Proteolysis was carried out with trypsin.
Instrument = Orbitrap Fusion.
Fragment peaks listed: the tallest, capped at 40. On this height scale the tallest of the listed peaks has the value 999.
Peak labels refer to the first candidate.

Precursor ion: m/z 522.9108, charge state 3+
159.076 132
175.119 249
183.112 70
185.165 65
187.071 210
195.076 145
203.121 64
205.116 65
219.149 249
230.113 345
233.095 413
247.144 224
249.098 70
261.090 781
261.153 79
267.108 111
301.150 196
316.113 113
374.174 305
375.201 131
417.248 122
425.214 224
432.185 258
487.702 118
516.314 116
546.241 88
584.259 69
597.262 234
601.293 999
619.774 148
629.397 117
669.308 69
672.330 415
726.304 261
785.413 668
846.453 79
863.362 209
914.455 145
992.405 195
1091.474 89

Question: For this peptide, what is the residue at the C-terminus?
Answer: R, arginine.

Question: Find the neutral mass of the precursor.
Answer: The value is 1565.711 Da, the product of (m/z − 1.00728) and 3.

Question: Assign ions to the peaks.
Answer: y1 at 175.119 | b2 at 230.113 | y3 at 425.214 | y7++ at 432.185 | y8-H2O++ at 487.702 | y9++ at 546.241 | y5 at 597.262 | y10++ at 619.774 | y11++ at 669.308 | y6 at 726.304 | y7 at 863.362 | y8 at 992.405 | y9 at 1091.474

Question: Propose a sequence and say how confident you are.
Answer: TQVFVEHEGDSYR
Assignment confidence: very high
Could also be: nothing close
Likely also present: MELAPEAER [z=2] - b2 at 261.090 | b3 at 374.174 | y3 at 375.201 | y5 at 601.293 | y6 at 672.330 | y7 at 785.413 | y8 at 914.455